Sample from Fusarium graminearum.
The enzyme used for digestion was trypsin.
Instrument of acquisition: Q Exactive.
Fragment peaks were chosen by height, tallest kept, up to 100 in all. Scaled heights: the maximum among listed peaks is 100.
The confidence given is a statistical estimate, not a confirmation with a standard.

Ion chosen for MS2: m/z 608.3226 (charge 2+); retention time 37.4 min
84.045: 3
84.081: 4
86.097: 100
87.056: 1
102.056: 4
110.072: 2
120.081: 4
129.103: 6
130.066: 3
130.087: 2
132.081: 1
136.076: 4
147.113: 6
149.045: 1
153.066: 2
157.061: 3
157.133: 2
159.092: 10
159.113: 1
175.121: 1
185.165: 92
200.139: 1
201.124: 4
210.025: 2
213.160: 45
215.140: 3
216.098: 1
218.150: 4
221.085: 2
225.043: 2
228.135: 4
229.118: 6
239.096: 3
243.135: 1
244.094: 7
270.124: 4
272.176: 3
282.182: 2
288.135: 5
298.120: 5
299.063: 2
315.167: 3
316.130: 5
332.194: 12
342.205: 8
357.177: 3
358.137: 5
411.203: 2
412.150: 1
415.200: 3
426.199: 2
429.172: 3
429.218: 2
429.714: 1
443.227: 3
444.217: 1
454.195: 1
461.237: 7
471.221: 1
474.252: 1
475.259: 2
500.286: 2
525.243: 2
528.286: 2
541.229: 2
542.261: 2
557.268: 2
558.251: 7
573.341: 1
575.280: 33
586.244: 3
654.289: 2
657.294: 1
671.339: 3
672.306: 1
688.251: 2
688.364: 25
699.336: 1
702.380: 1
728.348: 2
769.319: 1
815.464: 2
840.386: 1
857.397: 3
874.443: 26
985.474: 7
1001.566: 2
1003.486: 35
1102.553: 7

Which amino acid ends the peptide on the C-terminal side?
Lysine, K.

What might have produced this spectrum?
1. IVEWINENAK (99%)

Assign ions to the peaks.
ion	m/z
y1 +K	147.113
y2 +A	218.150
y3 +N	332.194
y4 +E	461.237
y5 +N	575.280
y6 +I	688.364
y7 +W	874.443
y8 +E	1003.486
y9 +V	1102.553
b2 +IV	213.160
b3 +E	342.205
b4 +W	528.286
y1-H2O	129.103
y1-NH3	130.087
y2-H2O	200.139
y2-NH3	201.124
y3-NH3	315.167
y4-H2O	443.227
y5-H2O	557.268
y5-NH3	558.251
y6-NH3	671.339
y8-H2O	985.474
a2	185.165
a4	500.286
NE-CO internal	216.098
IN internal	228.135
VE internal	229.118
NE internal	244.094
EW-CO internal	288.135
EW-H2O internal	298.120
EW internal	316.130
INE internal	357.177
NEN internal	358.137
VEW internal	415.200
NENA internal	429.172
INEN internal	471.221
immonium E-H2O	84.045
immonium K-NH3	84.081
immonium L/I	86.097
immonium N	87.056
immonium E	102.056
immonium W	159.092
Another precursor seems to contribute: IVSVIEAQNIK (2+, m/z 607.36): y5 573.341, y6 702.380, y7 815.464, y9 1001.566